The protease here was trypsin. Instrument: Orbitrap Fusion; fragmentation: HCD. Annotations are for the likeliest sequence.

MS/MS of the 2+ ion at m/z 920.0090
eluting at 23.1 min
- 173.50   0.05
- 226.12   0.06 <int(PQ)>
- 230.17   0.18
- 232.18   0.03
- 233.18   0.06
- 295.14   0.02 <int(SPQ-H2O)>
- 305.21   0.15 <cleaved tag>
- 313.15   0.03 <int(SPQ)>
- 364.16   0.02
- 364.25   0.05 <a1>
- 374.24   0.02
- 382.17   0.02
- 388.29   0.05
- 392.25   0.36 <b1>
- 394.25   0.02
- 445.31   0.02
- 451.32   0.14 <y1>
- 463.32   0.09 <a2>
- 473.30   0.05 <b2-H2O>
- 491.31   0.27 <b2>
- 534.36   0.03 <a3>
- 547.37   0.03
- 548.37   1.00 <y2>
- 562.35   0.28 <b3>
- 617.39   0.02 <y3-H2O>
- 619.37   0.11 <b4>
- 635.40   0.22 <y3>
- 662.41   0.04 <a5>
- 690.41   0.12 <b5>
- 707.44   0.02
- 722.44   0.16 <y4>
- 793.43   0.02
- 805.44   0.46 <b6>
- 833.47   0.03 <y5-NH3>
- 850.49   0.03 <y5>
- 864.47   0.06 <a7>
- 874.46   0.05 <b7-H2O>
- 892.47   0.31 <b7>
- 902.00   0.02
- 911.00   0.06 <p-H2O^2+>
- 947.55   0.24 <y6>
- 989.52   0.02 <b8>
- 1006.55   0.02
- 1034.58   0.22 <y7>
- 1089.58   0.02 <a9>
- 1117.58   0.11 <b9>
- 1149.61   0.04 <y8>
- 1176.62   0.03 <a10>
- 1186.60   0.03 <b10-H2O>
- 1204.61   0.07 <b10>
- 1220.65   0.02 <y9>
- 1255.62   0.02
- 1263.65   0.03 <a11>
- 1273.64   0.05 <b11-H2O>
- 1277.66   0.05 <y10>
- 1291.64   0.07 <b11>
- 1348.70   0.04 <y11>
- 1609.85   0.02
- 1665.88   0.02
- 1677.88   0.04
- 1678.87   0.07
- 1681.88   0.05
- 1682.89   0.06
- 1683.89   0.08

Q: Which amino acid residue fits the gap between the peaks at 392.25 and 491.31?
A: With a residue mass of 99.07, valine (V) matches the gap of 99.06.

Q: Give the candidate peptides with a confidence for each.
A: {"[TMTpro]-SVAGADSPQSSPK[TMTpro]": "secure"}

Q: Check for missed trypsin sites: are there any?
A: No missed sites.

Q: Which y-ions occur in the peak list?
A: y1, y2, y3, y4, y5, y6, y7, y8, y9, y10 and y11.

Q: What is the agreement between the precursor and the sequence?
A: A theoretical m/z of 920.0088 puts the error at +0.2 ppm.

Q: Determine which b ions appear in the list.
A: b1, b2, b3, b4, b5, b6, b7, b8, b9, b10 and b11.